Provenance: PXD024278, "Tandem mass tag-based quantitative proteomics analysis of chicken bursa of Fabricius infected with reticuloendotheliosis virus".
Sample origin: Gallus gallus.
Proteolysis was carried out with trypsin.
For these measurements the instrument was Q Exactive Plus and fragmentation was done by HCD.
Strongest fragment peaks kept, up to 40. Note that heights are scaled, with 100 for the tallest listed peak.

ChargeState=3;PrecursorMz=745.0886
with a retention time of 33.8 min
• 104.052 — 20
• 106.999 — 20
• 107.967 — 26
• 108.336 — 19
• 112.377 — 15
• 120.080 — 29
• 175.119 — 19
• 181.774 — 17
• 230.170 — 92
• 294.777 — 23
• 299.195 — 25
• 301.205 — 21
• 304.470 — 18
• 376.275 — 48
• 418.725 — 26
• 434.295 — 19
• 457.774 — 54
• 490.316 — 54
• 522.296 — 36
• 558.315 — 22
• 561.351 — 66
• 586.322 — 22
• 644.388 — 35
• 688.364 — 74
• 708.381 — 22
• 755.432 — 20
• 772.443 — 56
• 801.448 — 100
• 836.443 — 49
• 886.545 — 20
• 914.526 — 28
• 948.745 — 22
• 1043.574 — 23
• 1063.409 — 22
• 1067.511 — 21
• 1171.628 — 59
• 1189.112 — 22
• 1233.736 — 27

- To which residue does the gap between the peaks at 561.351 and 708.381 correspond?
  The gap equals 147.030 and corresponds to methionine (M) with oxidation, which has a residue mass of 147.035.

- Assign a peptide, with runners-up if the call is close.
  (+229.16)-TVEELLEAGLIQM(+15.99)ANK(+229.16) - confident

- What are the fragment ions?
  {"104.052": "M immonium", "230.170": "whole tag", "376.275": "y1", "418.725": "y5^2", "490.316": "y2", "561.351": "y3", "644.388": "y4-64", "688.364": "b4", "708.381": "y4", "772.443": "y5-64", "801.448": "b5", "836.443": "y5", "914.526": "b6", "1043.574": "b7", "1171.628": "b9"}

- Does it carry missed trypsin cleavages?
  Zero missed sites.